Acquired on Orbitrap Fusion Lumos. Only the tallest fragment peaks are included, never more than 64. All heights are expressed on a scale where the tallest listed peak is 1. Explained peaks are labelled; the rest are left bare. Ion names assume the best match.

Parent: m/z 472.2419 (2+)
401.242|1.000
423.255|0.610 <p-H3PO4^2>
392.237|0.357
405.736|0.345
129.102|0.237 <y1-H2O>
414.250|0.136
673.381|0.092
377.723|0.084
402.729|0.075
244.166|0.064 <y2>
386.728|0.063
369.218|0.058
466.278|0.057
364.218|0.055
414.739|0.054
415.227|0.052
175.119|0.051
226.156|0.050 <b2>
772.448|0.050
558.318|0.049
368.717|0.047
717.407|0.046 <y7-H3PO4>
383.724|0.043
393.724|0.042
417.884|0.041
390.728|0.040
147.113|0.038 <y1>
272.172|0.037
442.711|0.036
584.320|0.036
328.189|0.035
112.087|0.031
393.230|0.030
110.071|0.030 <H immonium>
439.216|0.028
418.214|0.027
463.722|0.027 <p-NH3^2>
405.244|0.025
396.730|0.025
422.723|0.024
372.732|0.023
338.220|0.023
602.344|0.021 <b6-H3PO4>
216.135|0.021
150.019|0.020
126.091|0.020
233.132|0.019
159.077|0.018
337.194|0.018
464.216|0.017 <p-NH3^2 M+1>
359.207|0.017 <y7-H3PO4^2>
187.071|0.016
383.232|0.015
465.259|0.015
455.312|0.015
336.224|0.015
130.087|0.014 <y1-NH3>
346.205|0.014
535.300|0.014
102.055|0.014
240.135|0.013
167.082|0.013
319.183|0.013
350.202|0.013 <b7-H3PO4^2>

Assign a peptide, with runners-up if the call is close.
KPIHGS[+79.9663]PK - near certain, 98%

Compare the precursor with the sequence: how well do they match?
Against the calculated m/z of 472.2417, the error is +0.5 ppm.

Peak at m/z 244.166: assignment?
The peak at m/z 244.166 is y2: the last 2 residues (PK), charge 1+.

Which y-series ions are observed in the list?
y1 and y2.

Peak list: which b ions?
b2.